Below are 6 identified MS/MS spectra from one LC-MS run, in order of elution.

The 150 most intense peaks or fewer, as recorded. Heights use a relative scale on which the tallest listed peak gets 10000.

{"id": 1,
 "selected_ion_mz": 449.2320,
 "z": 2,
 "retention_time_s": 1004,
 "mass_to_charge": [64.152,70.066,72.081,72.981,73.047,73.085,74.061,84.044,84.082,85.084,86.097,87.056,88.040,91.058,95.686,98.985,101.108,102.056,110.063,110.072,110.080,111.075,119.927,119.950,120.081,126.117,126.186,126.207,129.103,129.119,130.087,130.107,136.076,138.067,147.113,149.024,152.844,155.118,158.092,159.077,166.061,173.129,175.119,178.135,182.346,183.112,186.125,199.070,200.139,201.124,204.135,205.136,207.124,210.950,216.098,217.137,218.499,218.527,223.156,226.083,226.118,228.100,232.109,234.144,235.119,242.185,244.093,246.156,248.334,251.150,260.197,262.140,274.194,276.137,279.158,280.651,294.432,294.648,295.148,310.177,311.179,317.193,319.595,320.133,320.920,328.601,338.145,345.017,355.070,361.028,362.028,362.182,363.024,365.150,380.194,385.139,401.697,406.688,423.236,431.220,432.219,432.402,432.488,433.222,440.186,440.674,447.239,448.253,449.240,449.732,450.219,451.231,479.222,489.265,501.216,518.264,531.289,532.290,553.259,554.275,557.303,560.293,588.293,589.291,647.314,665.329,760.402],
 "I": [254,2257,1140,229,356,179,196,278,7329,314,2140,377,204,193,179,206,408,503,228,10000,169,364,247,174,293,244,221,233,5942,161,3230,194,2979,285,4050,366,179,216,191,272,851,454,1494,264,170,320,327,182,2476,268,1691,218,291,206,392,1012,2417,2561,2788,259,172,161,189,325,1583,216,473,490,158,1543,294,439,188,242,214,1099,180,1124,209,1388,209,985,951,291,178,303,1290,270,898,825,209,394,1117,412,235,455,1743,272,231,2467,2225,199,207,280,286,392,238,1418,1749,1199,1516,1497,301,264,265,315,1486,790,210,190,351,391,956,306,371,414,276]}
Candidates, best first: {"HIEAHYK": "99%"}
PTMs: none; Chemical formula: C41H60N12O11; Theoretical neutral mass: 896.4505 Da; Matched intensity: 48%; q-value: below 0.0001
Fragment annotation:
84.044	Imm-E-H2O
84.082	Imm-K-NH3
85.084	Imm-K-NH3 M+1
86.097	Imm-L/I
101.108	Imm-K
102.056	Imm-E
110.072	Imm-H
111.075	Imm-H M+1
129.103	y1-H2O
130.087	y1-NH3
130.107	y1-H2O M+1
136.076	Imm-Y
147.113	y1
223.156	a2
226.118	b4++
251.150	b2
294.648	b5++
295.148	b5++ M+1
310.177	y2
311.179	y2 M+1
338.145	EAH internal
362.182	b3-H2O
380.194	b3
423.236	a4
447.239	y3
451.231	b4
518.264	y4
560.293	a5
588.293	b5
589.291	b5 M+1
647.314	y5
760.402	y6

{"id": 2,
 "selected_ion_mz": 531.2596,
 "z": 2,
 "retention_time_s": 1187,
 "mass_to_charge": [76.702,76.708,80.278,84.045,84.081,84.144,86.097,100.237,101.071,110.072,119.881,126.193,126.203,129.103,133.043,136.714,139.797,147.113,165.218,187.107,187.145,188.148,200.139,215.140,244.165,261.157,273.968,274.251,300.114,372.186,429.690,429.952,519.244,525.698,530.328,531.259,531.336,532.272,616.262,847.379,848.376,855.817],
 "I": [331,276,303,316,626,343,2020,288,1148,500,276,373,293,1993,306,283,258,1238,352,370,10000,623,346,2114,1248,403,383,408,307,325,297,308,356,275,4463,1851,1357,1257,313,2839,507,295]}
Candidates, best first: {"TIAEQEENK": "98%"}
PTMs: none; Chemical formula: C43H72N12O19; Theoretical neutral mass: 1060.5037 Da; Matched intensity: 63%; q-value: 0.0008
Fragment annotation:
84.045	Imm-E-H2O
84.081	Imm-K-NH3
86.097	Imm-L/I
101.071	Imm-Q
129.103	y1-H2O
147.113	y1
187.145	a2
188.148	a2 M+1
215.140	b2
261.157	y2
372.186	y3-H2O
519.244	y4
531.259	precursor++
847.379	y7
848.376	y7 M+1

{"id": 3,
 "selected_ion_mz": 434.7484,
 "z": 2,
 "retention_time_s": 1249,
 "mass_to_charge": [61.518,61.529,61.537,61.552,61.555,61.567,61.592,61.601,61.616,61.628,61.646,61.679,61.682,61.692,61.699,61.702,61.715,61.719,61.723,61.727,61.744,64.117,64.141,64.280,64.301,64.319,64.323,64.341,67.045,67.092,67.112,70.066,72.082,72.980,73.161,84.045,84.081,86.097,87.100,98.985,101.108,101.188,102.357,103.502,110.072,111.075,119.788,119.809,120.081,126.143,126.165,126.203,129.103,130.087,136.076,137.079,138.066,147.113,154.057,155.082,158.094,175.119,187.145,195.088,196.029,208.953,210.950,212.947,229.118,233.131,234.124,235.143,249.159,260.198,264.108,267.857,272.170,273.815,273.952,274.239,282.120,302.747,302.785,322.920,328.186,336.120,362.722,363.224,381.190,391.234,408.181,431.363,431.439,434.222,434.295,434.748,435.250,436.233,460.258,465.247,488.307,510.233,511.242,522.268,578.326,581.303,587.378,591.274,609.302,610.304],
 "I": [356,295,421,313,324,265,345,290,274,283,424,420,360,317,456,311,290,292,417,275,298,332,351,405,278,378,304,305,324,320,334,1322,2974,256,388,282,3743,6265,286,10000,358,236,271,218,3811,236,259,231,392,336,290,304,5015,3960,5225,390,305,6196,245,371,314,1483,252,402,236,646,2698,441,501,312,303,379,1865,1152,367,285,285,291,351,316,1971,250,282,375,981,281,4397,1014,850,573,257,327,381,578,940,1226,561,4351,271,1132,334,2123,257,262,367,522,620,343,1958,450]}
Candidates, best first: {"SGHVEVIK": "99%"}
PTMs: none; Chemical formula: C38H65N11O12; Theoretical neutral mass: 867.4814 Da; Matched intensity: 51%; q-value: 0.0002
Fragment annotation:
72.082	Imm-V
84.045	Imm-E-H2O
84.081	Imm-K-NH3
86.097	Imm-L/I
87.100	Imm-L/I M+1
101.108	Imm-K
110.072	Imm-H
111.075	Imm-H M+1
129.103	y1-H2O
130.087	y1-NH3
147.113	y1
260.198	y2
264.108	b3-H2O
282.120	b3
328.186	VEV internal
362.722	y6++
363.224	y6++ M+1
381.190	b4
391.234	y7++
434.748	precursor++
435.250	precursor++ M+1
465.247	HVEV internal
488.307	y4
510.233	b5
581.303	a6
587.378	y5
609.302	b6
610.304	b6 M+1

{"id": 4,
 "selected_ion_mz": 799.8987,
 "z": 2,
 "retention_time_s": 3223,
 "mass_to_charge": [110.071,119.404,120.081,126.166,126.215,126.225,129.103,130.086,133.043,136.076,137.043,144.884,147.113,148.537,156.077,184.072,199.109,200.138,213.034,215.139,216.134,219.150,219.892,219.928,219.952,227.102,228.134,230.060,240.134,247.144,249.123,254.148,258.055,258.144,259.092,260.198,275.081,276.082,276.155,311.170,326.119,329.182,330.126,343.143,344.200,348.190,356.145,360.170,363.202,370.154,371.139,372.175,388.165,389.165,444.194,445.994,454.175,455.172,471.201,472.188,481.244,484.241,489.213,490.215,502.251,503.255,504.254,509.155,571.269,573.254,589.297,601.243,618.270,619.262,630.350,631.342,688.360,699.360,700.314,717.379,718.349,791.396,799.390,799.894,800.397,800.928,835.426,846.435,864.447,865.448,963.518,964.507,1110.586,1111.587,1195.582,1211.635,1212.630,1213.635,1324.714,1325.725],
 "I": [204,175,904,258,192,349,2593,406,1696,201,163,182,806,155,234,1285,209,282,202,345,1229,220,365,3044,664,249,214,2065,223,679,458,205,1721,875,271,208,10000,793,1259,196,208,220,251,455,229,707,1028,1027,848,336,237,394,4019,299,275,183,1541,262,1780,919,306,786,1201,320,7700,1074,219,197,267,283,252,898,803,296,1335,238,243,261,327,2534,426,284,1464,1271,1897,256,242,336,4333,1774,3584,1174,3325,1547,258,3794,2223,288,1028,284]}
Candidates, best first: {"C(cam)NLTFVFSKPEEK": "99%"}
PTMs: carbamidomethylation on C1; Chemical formula: C72H111N17O22S; Theoretical neutral mass: 1597.7810 Da; Matched intensity: 79%; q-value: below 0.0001
Fragment annotation:
120.081	Imm-F
129.103	y1-H2O
130.086	y1-NH3
133.043	a1
147.113	y1
199.109	PE-CO internal
200.138	NL-CO internal
215.139	LT internal
216.134	SK internal
219.150	FV-CO internal
227.102	PE internal
228.134	NL internal
247.144	FV internal
249.123	TF internal
258.055	b2-NH3
258.144	y2-H2O
259.092	EE internal
275.081	b2
276.082	b2 M+1
276.155	y2
311.170	NLT-H2O internal
329.182	NLT internal
348.190	TFV internal
356.145	PEE internal
360.170	a3
363.202	FSK internal
370.154	b3-H2O
371.139	b3-NH3
388.165	b3
389.165	b3 M+1
471.201	b4-H2O
472.188	b4-NH3
481.244	FVFS internal
484.241	y4-H2O
489.213	b4
490.215	b4 M+1
502.251	y4
503.255	y4 M+1
504.254	y4 M+2
618.270	b5-H2O
630.350	y5
717.379	y6
799.894	precursor++
800.397	precursor++ M+1
846.435	y7-H2O
864.447	y7
865.448	y7 M+1
963.518	y8
1110.586	y9
1111.587	y9 M+1
1211.635	y10
1212.630	y10 M+1
1213.635	y10 M+2
1324.714	y11
1325.725	y11 M+1

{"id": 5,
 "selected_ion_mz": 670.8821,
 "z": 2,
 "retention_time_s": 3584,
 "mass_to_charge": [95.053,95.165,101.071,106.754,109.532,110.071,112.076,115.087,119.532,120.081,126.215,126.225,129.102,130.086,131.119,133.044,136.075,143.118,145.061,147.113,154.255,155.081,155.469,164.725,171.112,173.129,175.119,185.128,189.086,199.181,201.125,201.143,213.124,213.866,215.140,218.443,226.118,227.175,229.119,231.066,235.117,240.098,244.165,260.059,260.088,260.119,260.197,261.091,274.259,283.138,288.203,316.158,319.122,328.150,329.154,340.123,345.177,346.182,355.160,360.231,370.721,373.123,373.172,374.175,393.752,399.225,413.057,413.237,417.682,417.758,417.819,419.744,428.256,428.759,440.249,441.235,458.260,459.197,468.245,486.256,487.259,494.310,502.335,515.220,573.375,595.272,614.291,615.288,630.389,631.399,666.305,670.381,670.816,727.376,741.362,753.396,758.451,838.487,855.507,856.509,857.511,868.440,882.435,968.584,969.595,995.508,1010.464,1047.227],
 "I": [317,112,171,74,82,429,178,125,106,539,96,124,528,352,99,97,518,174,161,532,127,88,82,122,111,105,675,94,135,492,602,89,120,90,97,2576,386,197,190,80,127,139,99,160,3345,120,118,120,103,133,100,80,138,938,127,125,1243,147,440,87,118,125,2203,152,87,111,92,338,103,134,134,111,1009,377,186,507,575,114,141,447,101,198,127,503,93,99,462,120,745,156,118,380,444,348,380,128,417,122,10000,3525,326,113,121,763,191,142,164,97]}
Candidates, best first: {"SGDLLPQGATLLR": "99%"}
PTMs: none; Chemical formula: C58H101N17O19; Theoretical neutral mass: 1339.7460 Da; Matched intensity: 64%; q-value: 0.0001
Fragment annotation:
101.071	Imm-Q
145.061	b2
175.119	y1
199.181	LL-CO internal
201.125	DL-CO internal
215.140	TL internal
226.118	PQ internal
227.175	LL internal
229.119	DL internal
260.088	b3
261.091	b3 M+1
283.138	PQG internal
288.203	y2
345.177	a4
346.182	a4 M+1
355.160	b4-H2O
370.721	y7-H2O++
373.172	b4
374.175	b4 M+1
399.225	GDLL internal
419.744	y8-NH3++
428.256	y8++
428.759	y8++ M+1
458.260	a5
468.245	b5-H2O
486.256	b5
487.259	b5 M+1
502.335	y4
573.375	y5
630.389	y6
758.451	y7
855.507	y8
856.509	y8 M+1
857.511	y8 M+2
968.584	y9
969.595	y9 M+1

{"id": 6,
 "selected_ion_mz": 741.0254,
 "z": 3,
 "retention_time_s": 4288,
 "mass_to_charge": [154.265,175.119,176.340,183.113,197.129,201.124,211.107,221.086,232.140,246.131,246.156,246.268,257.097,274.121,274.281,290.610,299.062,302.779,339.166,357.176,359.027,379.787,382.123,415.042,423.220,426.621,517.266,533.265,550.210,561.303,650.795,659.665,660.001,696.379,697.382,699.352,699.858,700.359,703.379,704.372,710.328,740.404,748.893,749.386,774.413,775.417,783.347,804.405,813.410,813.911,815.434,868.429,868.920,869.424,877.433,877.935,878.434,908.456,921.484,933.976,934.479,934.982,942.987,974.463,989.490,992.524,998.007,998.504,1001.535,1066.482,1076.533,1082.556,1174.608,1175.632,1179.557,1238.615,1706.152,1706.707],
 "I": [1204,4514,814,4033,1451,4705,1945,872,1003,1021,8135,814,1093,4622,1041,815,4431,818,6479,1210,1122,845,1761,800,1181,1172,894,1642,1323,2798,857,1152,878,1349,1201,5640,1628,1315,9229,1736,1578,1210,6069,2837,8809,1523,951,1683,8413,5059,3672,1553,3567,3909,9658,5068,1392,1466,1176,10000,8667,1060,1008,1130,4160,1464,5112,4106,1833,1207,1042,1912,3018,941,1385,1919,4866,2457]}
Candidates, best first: {"IC(cam)MLDNHVVM(ox)AFAGLTADAR": "85%", "something unlisted": "15%"}
PTMs: carbamidomethylation on C2 and oxidation on M10; Chemical formula: C94H153N27O29S3; Theoretical neutral mass: 2220.0490 Da; Matched intensity: 21%; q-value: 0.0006
Fragment annotation:
175.119	y1
246.131	a2
246.156	y2
274.121	b2
533.265	y5
650.795	b11++
703.379	y7
774.413	y8
775.417	y8 M+1
921.484	y9
974.463	y18++
992.524	y10
1238.615	y12

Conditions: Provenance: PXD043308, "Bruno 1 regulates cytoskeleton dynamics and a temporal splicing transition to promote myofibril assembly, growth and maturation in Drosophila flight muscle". The analysed material came from Drosophila melanogaster. The sample: material: flight muscle. Protein digestion was performed with trypsin. How were the spectra acquired? On Q Exactive HF, using HCD.